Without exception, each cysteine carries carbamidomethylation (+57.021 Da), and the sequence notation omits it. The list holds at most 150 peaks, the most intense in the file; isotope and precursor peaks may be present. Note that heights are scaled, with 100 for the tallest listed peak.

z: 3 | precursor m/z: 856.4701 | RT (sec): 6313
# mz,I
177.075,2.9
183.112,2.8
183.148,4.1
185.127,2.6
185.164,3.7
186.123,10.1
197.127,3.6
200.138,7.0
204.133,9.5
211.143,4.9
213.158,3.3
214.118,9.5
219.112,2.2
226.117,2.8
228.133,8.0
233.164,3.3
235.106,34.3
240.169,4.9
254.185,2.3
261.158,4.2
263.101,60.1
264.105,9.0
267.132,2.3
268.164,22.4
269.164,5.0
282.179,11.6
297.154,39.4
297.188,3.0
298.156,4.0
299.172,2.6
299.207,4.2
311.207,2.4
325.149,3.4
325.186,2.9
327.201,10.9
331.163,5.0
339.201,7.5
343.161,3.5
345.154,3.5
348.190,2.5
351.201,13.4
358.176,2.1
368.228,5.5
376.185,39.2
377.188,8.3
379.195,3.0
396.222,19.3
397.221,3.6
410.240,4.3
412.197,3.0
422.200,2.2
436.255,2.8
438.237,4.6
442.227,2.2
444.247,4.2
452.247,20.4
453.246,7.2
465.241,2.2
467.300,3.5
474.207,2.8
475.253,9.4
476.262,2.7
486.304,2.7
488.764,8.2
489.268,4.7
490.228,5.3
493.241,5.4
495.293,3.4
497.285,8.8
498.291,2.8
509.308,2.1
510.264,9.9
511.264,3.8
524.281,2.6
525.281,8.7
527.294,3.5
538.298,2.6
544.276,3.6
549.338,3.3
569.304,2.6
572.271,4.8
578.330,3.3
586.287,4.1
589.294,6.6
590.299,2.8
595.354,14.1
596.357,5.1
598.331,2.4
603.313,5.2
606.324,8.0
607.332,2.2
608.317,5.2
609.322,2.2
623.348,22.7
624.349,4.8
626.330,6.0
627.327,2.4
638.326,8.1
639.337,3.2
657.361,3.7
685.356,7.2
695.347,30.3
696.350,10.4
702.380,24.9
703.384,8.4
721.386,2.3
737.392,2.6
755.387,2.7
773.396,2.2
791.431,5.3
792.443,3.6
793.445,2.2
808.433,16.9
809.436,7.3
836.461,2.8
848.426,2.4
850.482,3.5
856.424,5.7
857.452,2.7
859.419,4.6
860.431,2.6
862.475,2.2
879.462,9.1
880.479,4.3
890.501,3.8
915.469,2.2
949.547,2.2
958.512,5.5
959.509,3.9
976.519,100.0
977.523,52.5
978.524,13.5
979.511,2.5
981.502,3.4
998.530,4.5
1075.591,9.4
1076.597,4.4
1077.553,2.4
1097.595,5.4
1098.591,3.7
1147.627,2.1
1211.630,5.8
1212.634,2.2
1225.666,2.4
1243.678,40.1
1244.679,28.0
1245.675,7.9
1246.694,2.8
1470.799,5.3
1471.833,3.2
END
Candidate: DFLVNLPAQVGGLPAVPAIGWTFGK
ID confidence: 0.99
Modified residues: none; Molecular formula: C123H187N29O31; Calculated mass: 2566.3948 Da; Precursor error: -2.5 ppm; Share of listed intensity explained: 75%; Backbone bonds with an ion: 18 of 24; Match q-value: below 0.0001; Protein: Putative Type IV pili biogenesis protein PilQ (NITMOv2_1246, A0A0K2G9X9); Position in protein: 457-481; Organism: Nitrospira moscoviensis; Observed mass: 2566.388 Da
Labelled peaks: 183.15 LP-CO internal; 185.13 AI internal; 185.16 LV-CO internal; 186.12 y2-H2O; 197.13 VP internal; 200.14 NL-CO internal; 204.13 y2; 211.14 LP internal; 213.16 LV internal; 214.12 VN internal; 228.13 NL internal; 233.16 FL-CO internal; 235.11 a2; 261.16 FL internal; 263.10 b2; 264.11 b2 isotope; 268.16 GLP internal; 282.18 LPA internal; 297.15 PAQ internal; 298.16 PAQ internal isotope; 299.17 AQV internal; 325.19 NLP internal; 327.20 LVN internal; 339.20 GLPA internal; 345.15 GWT internal; 348.19 a3; 351.20 y3; 358.18 b3-H2O; 376.19 b3; 377.19 b3 isotope; 396.22 NLPA internal; 410.24 LPAQ internal; 436.26 PAVPA internal; 452.25 y4; 453.25 PAQVG internal; 475.25 b4; 488.76 y9^2+; 489.27 y9^2+ isotope; 510.26 PAQVGG internal; 511.26 PAQVGG internal isotope; 525.28 PAIGW internal; 538.30 y10^2+; 549.34 PAVPAI internal; 572.27 b5-NH3; 589.29 b5; 590.30 b5 isotope; 626.33 PAIGWT internal; 638.33 y5; 685.36 b6-NH3; 695.35 y6; 696.35 y6 isotope; 702.38 b6; 703.38 b6 isotope; 808.43 y7; 809.44 y7 isotope; 879.46 y8; 958.51 y9-H2O; 959.51 y9-H2O isotope; 976.52 y9; 977.52 y9 isotope; 978.52 y9 2nd isotope; 981.50 b9-NH3; 998.53 b9; 1075.59 y10; 1076.60 y10 isotope; 1097.60 b10; 1098.59 b10 isotope; 1211.63 b12; 1212.63 b12 isotope; 1225.67 y12-H2O; 1243.68 y12; 1244.68 y12 isotope; 1245.68 y12 2nd isotope; 1470.80 y15

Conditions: Sampled organism(s): Nitrospira moscoviensis. Experimental condition: run type: fraction series; strain: M-1; genome: NZ_CP011801.1; material: cells; medium: NOB mineral salts medium with nitrite; setting: membrane bioreactor, steady state; extract: soluble protein fraction, high pH reversed-phase fractionated; fraction: high pH fraction 8. The sample was digested using trypsin. The data come from Q Exactive.